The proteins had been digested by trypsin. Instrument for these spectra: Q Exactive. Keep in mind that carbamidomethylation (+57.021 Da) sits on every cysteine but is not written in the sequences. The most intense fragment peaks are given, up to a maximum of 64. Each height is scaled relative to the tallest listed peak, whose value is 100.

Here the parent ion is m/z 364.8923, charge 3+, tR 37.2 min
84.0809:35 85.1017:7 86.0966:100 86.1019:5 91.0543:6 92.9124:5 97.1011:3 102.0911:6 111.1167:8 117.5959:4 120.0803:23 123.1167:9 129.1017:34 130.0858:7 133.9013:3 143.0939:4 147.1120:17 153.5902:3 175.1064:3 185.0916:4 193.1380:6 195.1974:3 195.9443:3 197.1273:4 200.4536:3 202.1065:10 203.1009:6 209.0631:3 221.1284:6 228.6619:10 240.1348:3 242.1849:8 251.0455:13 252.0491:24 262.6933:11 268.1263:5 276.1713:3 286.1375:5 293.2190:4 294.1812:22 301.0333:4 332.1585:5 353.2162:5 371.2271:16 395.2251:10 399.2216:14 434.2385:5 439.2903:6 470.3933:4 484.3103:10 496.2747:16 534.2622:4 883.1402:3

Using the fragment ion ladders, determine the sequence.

The precursor at m/z 364.8923 with charge 3+ has a neutral mass of 1091.655 Da.

y ions read from the C-terminal end; the starting point is water plus a proton (19.018):
y1 147.1120: +128.0942 = K
y2 294.1812: +147.0692 = F
y3 395.2251: +101.0439 = T
y4 496.2747: +101.0496 = T
The whole peptide (MH+) lies 596.39 above the last y ion, matching an unread stretch

b series, read from the N-terminus, starting from a proton (1.007):
b2 242.1849: +241.1776 = perhaps K + L/I (order unknown)
b3 371.2271: +129.0422 = E
b4 484.3103: +113.0832 = L/I

Given the precursor mass, the b ion at 484.3103 and the y ion at 496.2747 break bonds that are 113.08 apart: L/I

Putting the steps together: (241.1776 Da)ELLTTFK. This is not a full sequence. Read L as L or I.

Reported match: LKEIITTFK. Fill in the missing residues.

Gap 241.1776 -> LK (241.179)
Its calculated mass is 1091.659 Da, and the precursor gives 1091.655.

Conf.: very high, 99%
Fragment annotation: 86.0966 [immonium L/I]; 84.0809 [immonium K-17]; 129.1017 [y1-18]; 120.0803 [immonium F]; 294.1812 [y2]; 147.1120 [y1]; 496.2747 [y4]; 371.2271 [b3]; 395.2251 [y3]; 484.3103 [b4]; 242.1849 [b2]; 130.0858 [y1-17]; 203.1009 [internal TT]; 353.2162 [b3-18]; 185.0916 [internal TT-18]; 175.1064 [internal TT-28]; 276.1713 [y2-18]